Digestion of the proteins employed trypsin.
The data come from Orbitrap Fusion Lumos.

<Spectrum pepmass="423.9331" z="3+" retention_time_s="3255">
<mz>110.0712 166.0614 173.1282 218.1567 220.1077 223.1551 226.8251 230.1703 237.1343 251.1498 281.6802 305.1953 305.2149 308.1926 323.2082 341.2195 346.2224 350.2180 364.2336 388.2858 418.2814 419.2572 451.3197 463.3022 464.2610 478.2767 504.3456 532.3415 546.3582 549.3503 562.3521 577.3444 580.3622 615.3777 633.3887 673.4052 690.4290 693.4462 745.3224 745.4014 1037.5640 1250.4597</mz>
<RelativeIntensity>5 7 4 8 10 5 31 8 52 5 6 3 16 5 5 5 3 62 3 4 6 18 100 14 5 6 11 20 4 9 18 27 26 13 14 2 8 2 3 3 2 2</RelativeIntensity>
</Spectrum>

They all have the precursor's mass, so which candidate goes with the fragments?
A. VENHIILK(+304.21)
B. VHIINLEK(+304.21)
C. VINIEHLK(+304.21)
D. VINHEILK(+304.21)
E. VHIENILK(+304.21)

Selected: B, VHIINLEK(+304.21). The number of matched b and y ions is 1 for A, 8 for B, 1 for C, 2 for D and 3 for E.

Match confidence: 99%
Fragment assignments: {"immonium H": 110.0712, "int(HI-CO)": 223.1551, "b2": 237.1343, "int(HI)": 251.1498, "y2-H2O(2+)": 281.6802, "whole tag": 305.2149, "int(IIN)": 341.2195, "b3": 350.2180, "int(HII)": 364.2336, "y1": 451.3197, "b4": 463.3022, "int(HIIN)": 478.2767, "a5": 549.3503, "y2-H2O": 562.3521, "b5": 577.3444, "y2": 580.3622, "b6-NH3": 673.4052, "b6": 690.4290, "y3": 693.4462}